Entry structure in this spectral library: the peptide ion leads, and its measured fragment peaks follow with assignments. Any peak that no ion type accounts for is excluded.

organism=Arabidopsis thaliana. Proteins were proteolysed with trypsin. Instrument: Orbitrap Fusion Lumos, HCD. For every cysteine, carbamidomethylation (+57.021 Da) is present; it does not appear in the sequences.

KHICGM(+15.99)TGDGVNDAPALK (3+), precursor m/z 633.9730
110.0710=7 imm. H
129.1019=42 y1-H2O
130.0873=10 y1-NH3
147.1129=19 y1
169.0971=8 internal-AP
260.1961=14 y2
266.1618=13 b2
379.2446=23 b3
428.2876=64 y4
499.3247=39 y5
528.2214=14 b10-H2O++
537.2370=20 b10++
539.2786=11 b4
614.3523=27 y6
628.3058=10 precursor-NH3+++
728.3972=100 y7
884.4745=19 y9
999.5170=14 y10
1009.4503=17 b10-CH4SO
1016.4224=12 b9
1073.4568=22 b10
Estimated confidence: 0.99